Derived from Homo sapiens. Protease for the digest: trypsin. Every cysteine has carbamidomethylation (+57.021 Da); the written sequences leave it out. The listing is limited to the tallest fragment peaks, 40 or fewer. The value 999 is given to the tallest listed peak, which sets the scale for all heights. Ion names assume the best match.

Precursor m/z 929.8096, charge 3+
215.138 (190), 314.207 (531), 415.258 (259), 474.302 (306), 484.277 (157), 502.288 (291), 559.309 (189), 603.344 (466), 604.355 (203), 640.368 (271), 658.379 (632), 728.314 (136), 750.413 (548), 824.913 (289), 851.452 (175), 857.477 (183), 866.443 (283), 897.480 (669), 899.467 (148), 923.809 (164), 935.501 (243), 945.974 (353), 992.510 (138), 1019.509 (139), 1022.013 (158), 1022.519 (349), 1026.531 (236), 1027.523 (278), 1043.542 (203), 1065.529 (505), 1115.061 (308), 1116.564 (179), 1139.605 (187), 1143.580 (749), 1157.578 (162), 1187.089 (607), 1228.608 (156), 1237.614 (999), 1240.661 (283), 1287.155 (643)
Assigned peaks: y(4) (474.30), y(5) +E (603.34), y(6) +F (750.41), y(7) +F (897.48), y(8) +E (1026.53), y(9) +L (1139.61), y(10) +T (1240.66), y(17)^2 (1022.01), y(18)^2 +S (1065.53), y(19)^2 +V (1115.06), y(20)^2 +G (1143.58), y(21)^2 +S (1187.09), y(22)^2 +T (1237.61), y(23)^2 +V (1287.16), b(2) +TL (215.14), b(3) +V (314.21), b(4) +T (415.26), b(5) +S (502.29), b(6) +G (559.31), b(7) +V (658.38), b(16)^2 (824.91), b(18)^2 +LE (945.97), b(19)^2 +F (1019.51), b(21)^2 +FE (1157.58), y(22)-H2O^2 (1228.61), b(5)-H2O (484.28), b(7)-H2O (640.37), precursor-H2O^3 (923.81), y(17)^2 13C (1022.52)
Proposed peptide: TLVTSGVSSYQHTSVTLEFFETVVR
Certainty: very strong, 99%
Other possibilities: none found
Elemental formula: C125H195N31O41
Mass error: -2.0 ppm
Protein match: Exportin-T (XPOT, O43592)
Species: Homo sapiens
Order not fixed by the main ion series: T1-L2, S9-V15, T22-R25